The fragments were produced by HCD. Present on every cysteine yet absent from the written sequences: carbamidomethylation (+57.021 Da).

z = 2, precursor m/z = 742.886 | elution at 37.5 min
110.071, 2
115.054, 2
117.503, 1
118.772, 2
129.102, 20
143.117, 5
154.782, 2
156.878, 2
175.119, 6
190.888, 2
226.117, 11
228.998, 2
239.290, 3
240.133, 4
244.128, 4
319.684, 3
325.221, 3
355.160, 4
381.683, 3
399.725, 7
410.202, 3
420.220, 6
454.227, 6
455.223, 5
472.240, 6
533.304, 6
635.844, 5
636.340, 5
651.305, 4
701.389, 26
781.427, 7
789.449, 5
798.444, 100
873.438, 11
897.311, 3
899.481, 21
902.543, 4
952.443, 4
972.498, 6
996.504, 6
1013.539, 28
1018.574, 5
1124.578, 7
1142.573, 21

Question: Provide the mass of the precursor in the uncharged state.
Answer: 1483.757 Da, calculated as (m/z − 1.00728) × 2.

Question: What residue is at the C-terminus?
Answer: It is arginine (R).

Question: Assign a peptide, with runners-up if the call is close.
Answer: VDKENTPPALSGTR (firm, 99%)

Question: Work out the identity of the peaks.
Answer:
y(1)	175.119
int(DK)	244.128
y(8)++	399.725
int(NTPP)	410.202
y(4)	420.220
b(4)-H2O	454.227
b(4)	472.240
y(5)	533.304
y(12)++	635.844
y(12)++ isotope	636.340
y(7)	701.389
y(8)-NH3	781.427
y(8)	798.444
y(9)	899.481
y(10)-NH3	996.504
y(10)	1013.539
y(11)-H2O	1124.578
y(11)	1142.573

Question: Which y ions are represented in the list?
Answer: y1, y4, y5, y7, y8, y9, y10, y11 and y12.